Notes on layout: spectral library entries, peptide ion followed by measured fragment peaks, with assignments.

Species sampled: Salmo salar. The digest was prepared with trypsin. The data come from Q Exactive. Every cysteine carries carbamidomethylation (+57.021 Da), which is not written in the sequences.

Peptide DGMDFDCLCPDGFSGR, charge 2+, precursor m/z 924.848
159.092 91
175.119 178 y1
187.144 230
210.026 210
215.139 185
258.108 97
274.121 97 internal-CL
298.140 51
304.096 115 b3
314.134 35
319.172 148 y3
378.129 48 internal-DFD
389.147 39 internal-DCL
401.110 49 b4-H2O
419.125 164 b4
423.134 35 internal-FDC
439.164 99
488.227 24
523.262 831 y5
552.263 23
561.333 35
568.206 118
605.238 31
620.277 36 y6-H2O
638.285 187 y6
690.372 33
717.340 44
718.310 53 y7-NH3
735.340 999 y7
745.396 42
751.405 32
805.406 49
864.485 34
878.341 39 y8-NH3
895.372 458 y8
954.336 33 b8
964.406 31
964.920 35
992.558 73
1008.455 282 y9
1168.485 228 y10
1189.466 43
1190.466 159
1283.512 312 y11
1289.548 90
1418.594 40
1430.612 40
1533.597 121
Confidence: probable, 90%